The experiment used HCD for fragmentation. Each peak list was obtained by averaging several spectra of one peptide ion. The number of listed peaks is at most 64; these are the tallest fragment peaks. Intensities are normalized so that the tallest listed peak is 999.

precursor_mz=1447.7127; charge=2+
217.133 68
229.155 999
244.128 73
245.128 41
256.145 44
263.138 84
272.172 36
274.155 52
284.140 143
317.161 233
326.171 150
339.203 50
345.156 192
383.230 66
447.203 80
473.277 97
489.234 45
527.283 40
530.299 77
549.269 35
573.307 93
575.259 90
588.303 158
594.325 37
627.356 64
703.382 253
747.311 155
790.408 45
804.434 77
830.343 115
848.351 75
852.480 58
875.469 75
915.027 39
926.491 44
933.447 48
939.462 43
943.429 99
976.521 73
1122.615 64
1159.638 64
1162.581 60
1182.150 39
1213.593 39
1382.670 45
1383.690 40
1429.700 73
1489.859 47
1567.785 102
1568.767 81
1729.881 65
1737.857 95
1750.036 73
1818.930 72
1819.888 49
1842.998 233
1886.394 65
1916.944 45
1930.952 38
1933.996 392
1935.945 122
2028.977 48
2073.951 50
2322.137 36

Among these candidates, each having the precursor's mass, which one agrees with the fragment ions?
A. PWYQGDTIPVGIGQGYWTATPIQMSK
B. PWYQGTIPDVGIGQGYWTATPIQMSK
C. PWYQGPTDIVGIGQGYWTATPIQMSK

Candidate A, PWYQGDTIPVGIGQGYWTATPIQMSK. Ion types: b and y; matched: 14 for A, 11 for B and 11 for C.

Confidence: very strong, 99%
What each peak is:
a2	256.15
b2	284.14
internal PIQ	339.20
internal ATPI	383.23
b3	447.20
b4	575.26
y5-H2O	588.30
y6	703.38
b6	747.31
y7	804.43
b7-H2O	830.34
b7	848.35
y8	875.47
b8-H2O	943.43
y9	976.52
y10	1162.58
y12	1382.67
y12 iso1	1383.69
y14	1567.79
y14 iso1	1568.77
y16	1737.86
y17-H2O	1818.93
y17-NH3	1819.89
y18-NH3	1916.94
y18	1934.00
b19-NH3	2073.95